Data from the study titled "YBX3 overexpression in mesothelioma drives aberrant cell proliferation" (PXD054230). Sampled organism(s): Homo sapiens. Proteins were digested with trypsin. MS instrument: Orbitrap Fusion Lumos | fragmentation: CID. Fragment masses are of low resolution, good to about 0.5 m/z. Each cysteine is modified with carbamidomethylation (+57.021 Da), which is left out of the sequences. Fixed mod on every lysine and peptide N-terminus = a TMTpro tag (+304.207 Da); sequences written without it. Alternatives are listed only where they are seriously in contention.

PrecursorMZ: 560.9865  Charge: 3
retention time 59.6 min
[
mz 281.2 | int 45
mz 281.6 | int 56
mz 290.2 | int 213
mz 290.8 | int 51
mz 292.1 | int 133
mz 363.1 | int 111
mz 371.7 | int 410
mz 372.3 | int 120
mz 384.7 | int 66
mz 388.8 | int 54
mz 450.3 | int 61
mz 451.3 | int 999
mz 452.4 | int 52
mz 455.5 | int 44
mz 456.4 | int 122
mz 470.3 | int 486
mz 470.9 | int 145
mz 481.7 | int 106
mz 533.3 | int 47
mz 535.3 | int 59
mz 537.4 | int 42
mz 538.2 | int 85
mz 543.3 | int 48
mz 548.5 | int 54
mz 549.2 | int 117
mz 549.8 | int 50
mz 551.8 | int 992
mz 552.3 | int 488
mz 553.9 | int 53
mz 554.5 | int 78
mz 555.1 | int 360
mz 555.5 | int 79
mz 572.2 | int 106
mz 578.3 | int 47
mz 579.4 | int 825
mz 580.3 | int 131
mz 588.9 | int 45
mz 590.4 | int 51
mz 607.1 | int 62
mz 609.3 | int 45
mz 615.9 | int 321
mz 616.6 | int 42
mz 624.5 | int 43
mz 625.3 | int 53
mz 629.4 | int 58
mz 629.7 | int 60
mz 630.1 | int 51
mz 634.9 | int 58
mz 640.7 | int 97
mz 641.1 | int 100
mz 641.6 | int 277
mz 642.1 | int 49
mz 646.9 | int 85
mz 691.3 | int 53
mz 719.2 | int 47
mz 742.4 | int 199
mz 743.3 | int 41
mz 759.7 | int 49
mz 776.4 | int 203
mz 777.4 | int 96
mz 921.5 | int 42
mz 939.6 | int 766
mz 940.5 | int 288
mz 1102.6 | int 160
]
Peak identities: 290.2 [y2^2], 371.7 [y3^2], 388.8 [b5^2], 451.3 [y1], 452.4 [y1 M+1], 470.3 [b6^2], 481.7 [y5^2], 551.8 [b7^2], 555.1 [precursor-H2O^3], 579.4 [y2], 580.3 [y2 M+1], 590.4 [b3], 615.9 [b8^2], 742.4 [y3], 743.3 [y3 M+1], 776.4 [b5], 777.4 [b5 M+1], 921.5 [b6-H2O], 939.6 [b6], 940.5 [b6 M+1], 1102.6 [b7]
Candidate peptides: {"ATIEGYYQK": "99%"}
Molecular formula: C65[13C]14H123N13[15N]4O22
Bonds covered: 6 of 8
Taxon: Homo sapiens
Neutral mass: 1679.938 Da